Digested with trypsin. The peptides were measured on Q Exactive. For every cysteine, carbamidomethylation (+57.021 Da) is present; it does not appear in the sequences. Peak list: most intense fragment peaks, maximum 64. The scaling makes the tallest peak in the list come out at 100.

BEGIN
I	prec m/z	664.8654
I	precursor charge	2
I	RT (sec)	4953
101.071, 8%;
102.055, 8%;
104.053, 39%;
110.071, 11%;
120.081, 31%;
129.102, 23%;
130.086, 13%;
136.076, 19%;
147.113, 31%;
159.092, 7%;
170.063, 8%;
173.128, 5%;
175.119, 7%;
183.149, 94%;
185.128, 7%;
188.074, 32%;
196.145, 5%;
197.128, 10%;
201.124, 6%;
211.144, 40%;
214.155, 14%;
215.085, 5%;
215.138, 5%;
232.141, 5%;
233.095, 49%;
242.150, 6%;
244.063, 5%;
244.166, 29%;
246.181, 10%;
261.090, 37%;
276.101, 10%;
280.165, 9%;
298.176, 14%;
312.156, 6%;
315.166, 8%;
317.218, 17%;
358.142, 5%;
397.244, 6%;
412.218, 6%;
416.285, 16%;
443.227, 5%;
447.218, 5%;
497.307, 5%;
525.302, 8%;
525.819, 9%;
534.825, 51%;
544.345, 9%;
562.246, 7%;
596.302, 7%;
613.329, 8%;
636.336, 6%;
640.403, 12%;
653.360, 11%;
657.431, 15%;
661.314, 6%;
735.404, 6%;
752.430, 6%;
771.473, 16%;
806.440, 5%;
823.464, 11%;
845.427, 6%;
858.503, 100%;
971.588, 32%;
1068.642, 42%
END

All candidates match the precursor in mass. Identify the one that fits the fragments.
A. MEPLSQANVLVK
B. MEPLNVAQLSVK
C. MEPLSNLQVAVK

It is C, MEPLSNLQVAVK. Matched b and y ions: 9 for A, 8 for B and 13 for C.

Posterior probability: 99%
Fragment matches:
imm(Q) 101.071
imm(E) 102.055
imm(M) 104.053
y1-18 129.102
y1-17 130.086
y1 147.113
int LS-28 173.128
int PL-28 183.149
int LS 201.124
int PL 211.144
int LQ-28 214.155
a2 233.095
int LQ 242.150
y2 246.181
b2 261.090
int PLS-18 280.165
int PLS 298.176
int LSN 315.166
y3 317.218
b3 358.142
int PLSN 412.218
y4 416.285
int SNLQ 443.227
int PLSNL 525.302
y10-18(2+) 525.819
y10(2+) 534.825
y5 544.345
y6-17 640.403
int PLSNLQ 653.360
y6 657.431
y7 771.473
y8 858.503
y9 971.588
y10 1068.642